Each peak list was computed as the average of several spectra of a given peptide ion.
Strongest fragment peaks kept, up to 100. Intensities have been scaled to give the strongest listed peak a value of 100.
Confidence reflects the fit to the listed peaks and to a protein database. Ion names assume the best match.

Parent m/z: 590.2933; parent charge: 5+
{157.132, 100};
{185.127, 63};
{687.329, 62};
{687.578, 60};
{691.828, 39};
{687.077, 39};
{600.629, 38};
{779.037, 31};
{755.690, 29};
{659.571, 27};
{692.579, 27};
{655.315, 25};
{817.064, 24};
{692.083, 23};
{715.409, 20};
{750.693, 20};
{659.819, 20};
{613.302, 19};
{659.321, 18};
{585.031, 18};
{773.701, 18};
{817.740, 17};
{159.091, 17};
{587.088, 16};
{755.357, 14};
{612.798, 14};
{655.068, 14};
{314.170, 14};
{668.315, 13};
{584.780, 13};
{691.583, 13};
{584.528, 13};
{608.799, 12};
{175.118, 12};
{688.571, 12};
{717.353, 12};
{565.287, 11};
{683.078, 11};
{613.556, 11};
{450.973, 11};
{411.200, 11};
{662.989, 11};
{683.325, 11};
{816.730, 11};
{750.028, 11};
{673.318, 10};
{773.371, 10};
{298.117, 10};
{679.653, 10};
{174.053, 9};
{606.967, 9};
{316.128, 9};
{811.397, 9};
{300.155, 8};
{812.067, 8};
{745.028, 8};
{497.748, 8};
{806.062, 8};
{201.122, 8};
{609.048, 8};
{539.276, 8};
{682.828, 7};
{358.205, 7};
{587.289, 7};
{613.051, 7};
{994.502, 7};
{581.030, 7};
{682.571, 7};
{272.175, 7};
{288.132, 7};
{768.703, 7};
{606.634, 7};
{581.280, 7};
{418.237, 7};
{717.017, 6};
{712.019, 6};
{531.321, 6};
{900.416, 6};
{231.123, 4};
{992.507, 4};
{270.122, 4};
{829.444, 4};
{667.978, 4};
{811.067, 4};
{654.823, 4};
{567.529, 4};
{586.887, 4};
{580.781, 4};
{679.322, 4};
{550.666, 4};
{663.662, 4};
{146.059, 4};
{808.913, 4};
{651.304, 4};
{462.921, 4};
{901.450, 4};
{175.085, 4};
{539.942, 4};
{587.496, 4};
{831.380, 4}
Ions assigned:
157.132	a2
159.091	imm(W)
175.118	y1
185.127	b2
300.155	int LAD
314.170	b3
358.205	y6^2
418.237	y3
531.321	y4
539.276	y13^3
565.287	y9^2
586.887	precursor-NH3^5
606.634	y14^3
606.967	b14^3
715.409	y6
750.028	y17^3
773.701	y18^3
811.397	y19^3
829.444	y7
992.507	y8
Proposed peptides:
#1 ALEW(ox)LADIW(ox)W(ox)DDKKHYNPSLKDR (strong, 85%)
#2 ALEW(ox)LADIWW(ox)DDKKH(ox)YNPSLKDR (very weak, 5%)
#3 ALEW(ox)LADIW(ox)WDDKKH(ox)YNPSLKDR (very weak, 5%)
PTMs: oxidation on W4, oxidation on W9 and oxidation on W10
Share of listed intensity explained: 25%
Bonds covered: 14 of 22

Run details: Dissociation method: HCD.